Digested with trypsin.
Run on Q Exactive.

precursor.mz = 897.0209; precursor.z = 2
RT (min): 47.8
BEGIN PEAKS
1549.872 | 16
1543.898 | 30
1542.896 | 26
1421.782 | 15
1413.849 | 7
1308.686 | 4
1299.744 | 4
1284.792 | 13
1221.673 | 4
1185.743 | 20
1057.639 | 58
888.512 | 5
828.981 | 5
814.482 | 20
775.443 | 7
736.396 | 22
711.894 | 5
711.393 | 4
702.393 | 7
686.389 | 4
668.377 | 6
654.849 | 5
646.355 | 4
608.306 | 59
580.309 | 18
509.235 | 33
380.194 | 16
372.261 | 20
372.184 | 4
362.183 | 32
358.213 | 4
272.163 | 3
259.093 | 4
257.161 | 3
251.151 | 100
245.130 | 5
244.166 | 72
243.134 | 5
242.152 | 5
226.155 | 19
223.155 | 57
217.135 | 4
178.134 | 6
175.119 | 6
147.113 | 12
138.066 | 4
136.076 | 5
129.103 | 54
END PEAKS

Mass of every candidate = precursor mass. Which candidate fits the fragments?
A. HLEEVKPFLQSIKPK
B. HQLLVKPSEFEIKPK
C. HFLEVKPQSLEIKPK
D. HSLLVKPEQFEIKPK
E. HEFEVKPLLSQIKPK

Option A. Match counts for b and y ions: 20 for A, 9 for B, 9 for C, 9 for D and 9 for E.

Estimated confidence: 99%
Peak assignments: y1-H2O+ at 129.10, y1+ at 147.11, internal PF-CO at 217.14, a2+ at 223.16, y2-H2O+ at 226.16, internal LQ at 242.15, internal LE at 243.13, y2+ at 244.17, internal PF at 245.13, b2+ at 251.15, internal EE at 259.09, internal PFL at 358.21, b3-H2O+ at 362.18, y3+ at 372.26, b3+ at 380.19, b4+ at 509.24, a5+ at 580.31, b5+ at 608.31, b11++ at 654.85, internal PFLQSI at 686.39, b12-H2O++ at 702.39, b12++ at 711.39, b12++ M+1 at 711.89, b6+ at 736.40, b13++ at 775.44, precursor-NH3++ at 888.51, y9+ at 1057.64, y10+ at 1185.74, b10+ at 1221.67, y11+ at 1284.79, b11+ at 1308.69, y12+ at 1413.85, b12+ at 1421.78, y13+ at 1542.90, y13+ M+1 at 1543.90, b13+ at 1549.87